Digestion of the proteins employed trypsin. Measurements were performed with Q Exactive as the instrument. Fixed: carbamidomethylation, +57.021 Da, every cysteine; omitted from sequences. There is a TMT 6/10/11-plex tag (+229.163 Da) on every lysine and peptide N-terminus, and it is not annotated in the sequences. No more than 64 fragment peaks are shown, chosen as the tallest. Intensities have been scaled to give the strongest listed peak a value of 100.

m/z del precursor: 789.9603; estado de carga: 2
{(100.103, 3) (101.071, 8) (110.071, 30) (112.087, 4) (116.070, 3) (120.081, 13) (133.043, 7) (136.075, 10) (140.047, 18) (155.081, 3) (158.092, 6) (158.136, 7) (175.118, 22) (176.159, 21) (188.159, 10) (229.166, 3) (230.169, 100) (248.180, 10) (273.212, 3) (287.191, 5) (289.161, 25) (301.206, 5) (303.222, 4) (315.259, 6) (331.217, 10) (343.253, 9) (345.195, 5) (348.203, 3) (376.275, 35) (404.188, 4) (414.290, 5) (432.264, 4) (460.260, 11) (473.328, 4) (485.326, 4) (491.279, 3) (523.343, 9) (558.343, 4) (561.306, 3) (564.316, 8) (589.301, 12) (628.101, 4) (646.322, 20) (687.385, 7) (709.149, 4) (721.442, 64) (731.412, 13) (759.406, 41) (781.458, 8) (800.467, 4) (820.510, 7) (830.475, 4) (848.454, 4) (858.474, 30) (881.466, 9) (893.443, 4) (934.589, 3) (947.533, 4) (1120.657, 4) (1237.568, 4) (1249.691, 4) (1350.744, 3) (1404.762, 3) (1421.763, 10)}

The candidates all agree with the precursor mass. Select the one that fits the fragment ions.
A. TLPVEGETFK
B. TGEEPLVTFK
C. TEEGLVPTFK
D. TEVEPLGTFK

C, i.e. TEEGLVPTFK. Matched b and y ions per candidate: 3 for A, 4 for B, 10 for C and 4 for D.

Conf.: 99%
Identified fragments: {"376.275": "y1", "523.343": "y2", "721.442": "y4", "820.510": "y5", "331.217": "b1", "460.260": "b2", "589.301": "b3", "646.322": "b4", "759.406": "b5", "858.474": "b6", "303.222": "a1", "432.264": "a2", "561.306": "a3", "731.412": "a5", "830.475": "a6", "120.081": "immonium F", "230.169": "tag ion"}